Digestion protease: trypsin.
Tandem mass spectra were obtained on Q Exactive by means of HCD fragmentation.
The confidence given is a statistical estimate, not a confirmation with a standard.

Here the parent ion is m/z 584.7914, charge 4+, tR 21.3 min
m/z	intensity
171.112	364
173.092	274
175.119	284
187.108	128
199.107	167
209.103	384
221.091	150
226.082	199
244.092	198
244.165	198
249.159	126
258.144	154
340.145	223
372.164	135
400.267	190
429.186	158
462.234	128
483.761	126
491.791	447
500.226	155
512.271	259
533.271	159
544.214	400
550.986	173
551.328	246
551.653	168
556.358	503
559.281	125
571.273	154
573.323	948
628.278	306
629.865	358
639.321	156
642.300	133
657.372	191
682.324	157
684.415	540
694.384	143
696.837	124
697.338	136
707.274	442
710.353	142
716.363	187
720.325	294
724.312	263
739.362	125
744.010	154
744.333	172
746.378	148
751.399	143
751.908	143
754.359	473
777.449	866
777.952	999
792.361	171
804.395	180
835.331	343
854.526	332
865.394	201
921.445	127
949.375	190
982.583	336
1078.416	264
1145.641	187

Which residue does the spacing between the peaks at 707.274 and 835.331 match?
Observed difference: 128.057. Matching residue: glutamine (Q). Residue mass: 128.059.

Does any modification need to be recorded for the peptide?
No modifications to list.

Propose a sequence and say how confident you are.
AHYGDYQNEIYGAGLQGVRPK
Conf.: high, 99%

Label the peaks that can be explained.
171.112 int(GL)
209.103 b2
221.091 int(YG)
226.082 int(NE-H2O)
244.092 int(NE)
244.165 y2
372.164 b3
400.267 y3
429.186 b4
491.791 y10++
544.214 b5
556.358 y5
573.323 y11++
629.865 y12++
684.415 y6
694.384 y13++
707.274 b6
751.399 y14++
835.331 b7
854.526 y8
949.375 b8
982.583 y10
1078.416 b9
1145.641 y11

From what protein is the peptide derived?
Lactate 2-monooxygenase (CCNA_01462, A0A0H3C9F1), residues 2 to 22.

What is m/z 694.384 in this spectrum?
The peak at m/z 694.384 comes from y13++, that is, the last 13 residues (EIYGAGLQGVRPK), charge 2+.